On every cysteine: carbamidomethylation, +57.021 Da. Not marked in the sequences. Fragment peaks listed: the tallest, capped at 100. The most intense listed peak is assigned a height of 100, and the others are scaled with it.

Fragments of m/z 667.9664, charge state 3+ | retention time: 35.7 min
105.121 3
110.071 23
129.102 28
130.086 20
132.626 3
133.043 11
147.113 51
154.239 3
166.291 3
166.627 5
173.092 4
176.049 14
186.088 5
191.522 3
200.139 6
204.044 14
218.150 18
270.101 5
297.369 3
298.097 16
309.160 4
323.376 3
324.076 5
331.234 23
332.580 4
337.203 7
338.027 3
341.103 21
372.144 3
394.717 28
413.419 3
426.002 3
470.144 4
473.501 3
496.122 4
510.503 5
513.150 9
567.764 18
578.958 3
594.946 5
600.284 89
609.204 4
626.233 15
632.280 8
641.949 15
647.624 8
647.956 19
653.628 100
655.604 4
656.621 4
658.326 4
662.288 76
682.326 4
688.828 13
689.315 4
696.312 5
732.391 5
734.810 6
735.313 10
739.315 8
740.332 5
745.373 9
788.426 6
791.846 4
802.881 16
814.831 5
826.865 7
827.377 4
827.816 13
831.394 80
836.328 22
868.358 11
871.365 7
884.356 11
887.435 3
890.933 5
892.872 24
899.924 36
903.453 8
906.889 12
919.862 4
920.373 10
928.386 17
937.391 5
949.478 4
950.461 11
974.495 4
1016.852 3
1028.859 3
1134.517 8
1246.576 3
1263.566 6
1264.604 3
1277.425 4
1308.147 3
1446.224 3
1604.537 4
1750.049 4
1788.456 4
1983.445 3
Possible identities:
#1 (carb)-CHGDLLECADDRADLAK (confidence 0.99)
Modified residues: carbamylation on the N-terminus | Error: +4.7 ppm | Share of listed intensity explained: 65% | Bonds covered: 14 of 16 | Protein match: Albumin (ALB, P02768) | Protein positions: 270-286 | Protein's organism: Homo sapiens | Stretches of unproven order: R12-D14
Matched peaks:
immonium H	110.071
y1-H2O	129.102
y1-NH3	130.086
immonium C(cam)	133.043
y1	147.113
a1	176.049
y2-H2O	200.139
b1	204.044
y2	218.150
y3	331.234
y6(2+)	337.203
b2	341.103
y7(2+)	394.717
b4	513.150
y10(2+)	567.764
y16(3+)	600.284
b5	626.233
y11(2+)	632.280
prec-NH3(3+)	662.288
y12(2+)	688.828
b6	739.315
y13(2+)	745.373
y7	788.426
y14(2+)	802.881
b14-NH3(2+)	827.816
y15(2+)	831.394
b14(2+)	836.328
b7	868.358
b15-NH3(2+)	884.356
b15(2+)	892.872
y16(2+)	899.924
y8	903.453
b16(2+)	928.386
y9	974.495
y10	1134.517
y11	1263.566

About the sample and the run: Taxon: Homo sapiens. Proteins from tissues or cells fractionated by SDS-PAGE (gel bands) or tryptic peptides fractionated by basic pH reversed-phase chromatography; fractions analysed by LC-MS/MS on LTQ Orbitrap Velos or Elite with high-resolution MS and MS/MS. Sample conditions: clinical group: histologically normal; time: adult; material: heart; extract: basic reversed-phase peptide fractionation; method: basic reversed-phase fractionation, LTQ Orbitrap Velos; fraction: 07. Fragmentation = HCD.